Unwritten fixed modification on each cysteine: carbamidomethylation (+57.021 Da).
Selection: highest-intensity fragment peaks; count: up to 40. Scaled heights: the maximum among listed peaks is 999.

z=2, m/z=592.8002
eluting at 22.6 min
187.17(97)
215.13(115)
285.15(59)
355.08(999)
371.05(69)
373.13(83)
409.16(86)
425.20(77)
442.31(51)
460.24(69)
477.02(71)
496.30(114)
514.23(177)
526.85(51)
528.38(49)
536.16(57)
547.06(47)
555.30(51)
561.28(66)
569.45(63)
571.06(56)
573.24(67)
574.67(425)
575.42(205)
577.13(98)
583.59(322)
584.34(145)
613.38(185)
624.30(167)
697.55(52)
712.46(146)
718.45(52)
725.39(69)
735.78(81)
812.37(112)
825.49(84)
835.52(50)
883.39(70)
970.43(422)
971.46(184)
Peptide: TLSASTGASYAR (confidence 0.99)
Molecular formula: C49H81N15O19
Calculated mass: 1183.5833 Da
Precursor mass error: +2.1 ppm
Intensity explained: 56%
Bond coverage: 7 of 11
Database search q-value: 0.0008
Protein's organism: Cutibacterium granulosum
Cleavage: one end was not made by the enzyme
Order not shown by the fragments: T1-L2, G7-A8, Y10-R12
What each peak is: 355.08 b4-H2O, 970.43 y10, 583.59 precursor-H2O++, 971.46 y10 isotope, 624.30 y6, 215.13 b2, 496.30 y4, 812.37 y8, 187.17 a2, 409.16 y3, 373.13 b4, 883.39 y9, 460.24 b5, 725.39 y7, 561.28 b6, 285.15 b3-NH3

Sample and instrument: Sample source (organism): Cutibacterium granulosum DSM 20700. The protease here was trypsin. Instrument used: Orbitrap Fusion Lumos. Fragmentation used: CID. Fragment m/z values are accurate only to about 0.5.